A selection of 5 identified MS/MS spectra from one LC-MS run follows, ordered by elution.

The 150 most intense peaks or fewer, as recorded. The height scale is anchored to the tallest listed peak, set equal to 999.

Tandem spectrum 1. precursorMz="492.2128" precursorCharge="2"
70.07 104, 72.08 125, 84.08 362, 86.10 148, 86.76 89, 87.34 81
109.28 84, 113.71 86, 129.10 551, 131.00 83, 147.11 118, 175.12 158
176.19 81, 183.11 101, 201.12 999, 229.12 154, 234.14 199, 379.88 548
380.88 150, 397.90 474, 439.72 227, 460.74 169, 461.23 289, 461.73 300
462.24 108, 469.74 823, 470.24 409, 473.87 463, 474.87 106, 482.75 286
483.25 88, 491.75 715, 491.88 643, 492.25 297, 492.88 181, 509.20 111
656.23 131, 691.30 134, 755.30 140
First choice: DIVM(+15.99)C(+57.02)DSK (very strong)
What each peak is:
y1 +K	147.11
y2 +S	234.14
y4 +C(+57.02)D	509.20
y5 +M(+15.99)	656.23
y6 +V	755.30
b2 +DI	229.12
y1-H2O	129.10
y6-CH4SO	691.30
a2	201.12
imm(V)	72.08
imm(K-NH3)	84.08
imm(L/I)	86.10

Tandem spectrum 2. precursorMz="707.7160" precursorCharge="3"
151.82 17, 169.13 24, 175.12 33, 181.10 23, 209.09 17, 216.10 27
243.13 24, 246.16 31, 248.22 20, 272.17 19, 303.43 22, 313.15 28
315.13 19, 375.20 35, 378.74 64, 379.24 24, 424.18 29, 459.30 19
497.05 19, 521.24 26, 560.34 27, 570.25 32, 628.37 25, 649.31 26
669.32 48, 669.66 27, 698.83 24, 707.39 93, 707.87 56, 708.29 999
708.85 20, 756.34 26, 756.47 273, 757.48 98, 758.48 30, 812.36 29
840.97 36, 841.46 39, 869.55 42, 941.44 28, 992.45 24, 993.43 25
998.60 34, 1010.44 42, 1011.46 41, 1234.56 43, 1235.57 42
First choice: QPSQPASAAGDIEIPVTGVRK (strong)
What each peak is:
y4	459.30
y5 +T	560.34
y7 +PV	756.47
y7 2+	378.74
y8 +I	869.55
y9 +E	998.60
y17 2+	840.97
b3 +QPS	313.15
b11	1010.44
b2-NH3	209.09
b4-NH3	424.18
b5-NH3	521.24
b11-H2O	992.45
b11-NH3	993.43
b13-H2O	1234.56
int. SQ	216.10
int. IE	243.13
int. AAGD	315.13
y7 2+ isotope	379.24
y7 isotope	757.48
y7 2nd isotope	758.48
b13-H2O isotope	1235.57

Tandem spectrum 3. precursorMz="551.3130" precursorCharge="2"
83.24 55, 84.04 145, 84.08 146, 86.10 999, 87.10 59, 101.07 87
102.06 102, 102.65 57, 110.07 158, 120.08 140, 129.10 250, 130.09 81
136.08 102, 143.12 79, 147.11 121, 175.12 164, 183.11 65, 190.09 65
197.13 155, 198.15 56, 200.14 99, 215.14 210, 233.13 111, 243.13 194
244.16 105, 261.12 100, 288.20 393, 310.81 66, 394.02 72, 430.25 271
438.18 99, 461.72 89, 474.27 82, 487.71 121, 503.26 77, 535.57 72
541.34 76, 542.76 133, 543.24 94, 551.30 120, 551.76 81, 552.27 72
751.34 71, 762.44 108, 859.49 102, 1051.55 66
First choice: ELPYLELPK (very strong)
What each peak is:
y1 +K	147.11
y2 +P	244.16
y6	762.44
y7 +P	859.49
y7 2+	430.25
b2 +EL	243.13
b4 +PY	503.26
y1-H2O	129.10
y1-NH3	130.09
a1	102.06
a2	215.14
int. PY-CO	233.13
int. PY	261.12
imm(E-H2O)	84.04
imm(K-NH3)	84.08
imm(L/I)	86.10
imm(Y)	136.08
imm(L/I) isotope	87.10

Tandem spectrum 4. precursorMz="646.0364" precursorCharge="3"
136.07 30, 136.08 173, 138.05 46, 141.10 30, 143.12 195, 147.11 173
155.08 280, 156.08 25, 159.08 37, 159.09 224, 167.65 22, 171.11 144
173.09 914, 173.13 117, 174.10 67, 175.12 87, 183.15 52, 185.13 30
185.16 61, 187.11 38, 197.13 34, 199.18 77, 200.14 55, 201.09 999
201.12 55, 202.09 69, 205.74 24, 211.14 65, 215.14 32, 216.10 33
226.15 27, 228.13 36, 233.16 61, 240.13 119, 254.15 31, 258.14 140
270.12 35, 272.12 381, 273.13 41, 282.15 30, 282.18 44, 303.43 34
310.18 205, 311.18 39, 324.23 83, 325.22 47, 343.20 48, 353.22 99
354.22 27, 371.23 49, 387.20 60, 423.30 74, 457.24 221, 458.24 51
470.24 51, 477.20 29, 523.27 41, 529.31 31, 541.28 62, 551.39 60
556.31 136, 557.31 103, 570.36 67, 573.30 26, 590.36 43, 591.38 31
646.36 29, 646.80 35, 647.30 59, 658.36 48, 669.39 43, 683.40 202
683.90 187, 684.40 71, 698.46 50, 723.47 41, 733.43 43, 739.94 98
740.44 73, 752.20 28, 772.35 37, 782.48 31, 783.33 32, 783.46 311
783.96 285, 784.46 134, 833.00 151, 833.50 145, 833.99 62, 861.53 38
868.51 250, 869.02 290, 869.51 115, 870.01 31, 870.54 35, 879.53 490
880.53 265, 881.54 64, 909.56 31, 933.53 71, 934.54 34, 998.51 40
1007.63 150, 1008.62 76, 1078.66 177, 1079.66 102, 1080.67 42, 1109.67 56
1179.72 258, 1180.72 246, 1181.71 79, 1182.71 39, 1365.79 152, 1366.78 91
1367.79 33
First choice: AEAVSLWTAKPLIVFYK (very strong)
What each peak is:
y1 +K	147.11
y2 +Y	310.18
y3 +F	457.24
y4 +V	556.31
y5 +I	669.39
y6 +L	782.48
y7 +P	879.53
y8 +K	1007.63
y9 +A	1078.66
y10 +T	1179.72
y10 2+	590.36
y11 +W	1365.79
y11 2+	683.40
y12 2+ +L	739.94
y13 2+ +S	783.46
y14 2+ +V	833.00
y15 2+ +A	868.51
b2 +AE	201.09
b3 +A	272.12
a2	173.09
int. AV-CO	143.12
int. AV	171.11
int. SL-CO	173.13
int. PL-CO	183.15
int. VS	187.11
int. AK	200.14
int. SL	201.12
int. PL	211.14
int. KP	226.15
int. AVS-H2O	240.13
int. AVS	258.14
int. PLI	324.23
int. SLW	387.20
int. PLIV	423.30
int. PLIVF	570.36
int. PLIVFY	733.43
imm(Y)	136.08
imm(W)	159.09
a2 isotope	174.10
b2 isotope	202.09
b3 isotope	273.13
y3 isotope	458.24
y4 isotope	557.31
y11 2+ isotope	683.90
y12 2+ isotope	740.44
y13 2+ isotope	783.96
y13 2+ 2nd isotope	784.46
y14 2+ isotope	833.50
y15 2+ isotope	869.02
y15 2+ 2nd isotope	869.51
y15 2+ 3rd isotope	870.01
y7 isotope	880.53
y7 2nd isotope	881.54
y8 isotope	1008.62
y9 isotope	1079.66
y9 2nd isotope	1080.67
y10 isotope	1180.72

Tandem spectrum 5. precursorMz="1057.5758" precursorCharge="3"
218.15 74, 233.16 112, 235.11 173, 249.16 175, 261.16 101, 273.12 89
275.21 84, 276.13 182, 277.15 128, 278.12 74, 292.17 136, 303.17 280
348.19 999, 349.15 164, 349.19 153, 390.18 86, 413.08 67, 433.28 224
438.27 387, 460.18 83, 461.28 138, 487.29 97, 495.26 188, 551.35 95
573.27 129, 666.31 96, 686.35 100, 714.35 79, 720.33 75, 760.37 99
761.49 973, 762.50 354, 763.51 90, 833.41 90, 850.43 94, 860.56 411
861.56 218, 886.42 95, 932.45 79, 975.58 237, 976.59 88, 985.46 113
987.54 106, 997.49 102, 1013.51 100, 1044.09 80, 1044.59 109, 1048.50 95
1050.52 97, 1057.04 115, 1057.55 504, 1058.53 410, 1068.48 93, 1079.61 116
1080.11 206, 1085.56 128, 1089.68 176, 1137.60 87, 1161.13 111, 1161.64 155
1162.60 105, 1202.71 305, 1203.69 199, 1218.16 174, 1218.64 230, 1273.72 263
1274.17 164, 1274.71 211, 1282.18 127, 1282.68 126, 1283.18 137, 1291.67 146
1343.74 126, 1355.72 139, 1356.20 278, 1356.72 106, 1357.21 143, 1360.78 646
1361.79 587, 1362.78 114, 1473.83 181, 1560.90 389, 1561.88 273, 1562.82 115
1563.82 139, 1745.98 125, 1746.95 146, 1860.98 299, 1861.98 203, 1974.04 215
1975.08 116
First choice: IAYLFQNYALIDNASISANLDVPLIYKK (very strong)
What each peak is:
y2 +KK	275.21
y3 +Y	438.27
y4 +I	551.35
y6 +PL	761.49
y7 +V	860.56
y8 +D	975.58
y10 +NL	1202.71
y12 +SA	1360.78
y14 +SI	1560.90
y16 +NA	1745.98
y17 +D	1860.98
y18 2+ +I	987.54
y19 2+ +L	1044.09
y20 2+ +A	1079.61
y21 2+ +Y	1161.13
y22 2+ +N	1218.16
y23 2+ +Q	1282.18
y24 2+ +F	1355.72
b3 +IAY	348.19
b4 +L	461.28
b7 +FQN	850.43
b8 +Y	1013.51
y12-NH3	1343.74
b7-NH3	833.41
a4	433.28
int. LF-CO	233.16
int. AY	235.11
int. YL-CO	249.16
int. LF	261.16
int. NAS	273.12
int. FQ	276.13
int. YL	277.15
int. NY	278.12
int. NYA	349.15
int. FQN	390.18
int. PLIY	487.29
int. AYLF	495.26
b3 isotope	349.19
y7 isotope	861.56
y8 isotope	976.59
y19 2+ isotope	1044.59
y21 2+ isotope	1161.64
y23 2+ isotope	1282.68
y23 2+ 2nd isotope	1283.18
y12 isotope	1361.79
y12 2nd isotope	1362.78
y17 isotope	1861.98

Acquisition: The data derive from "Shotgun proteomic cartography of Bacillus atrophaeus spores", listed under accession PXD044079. Sample organism: Bacillus atrophaeus ATCC 9372. Spore proteins briefly migrated on SDS-PAGE, excised as a single band, trypsin digested, and analysed by LC-MS/MS on a Q Exactive HF. Recorded for this sample: strain: ATCC 9372; material: spores; extract: SDS-PAGE single band, trypsin digest. Protease used: trypsin. MS used: Q Exactive HF.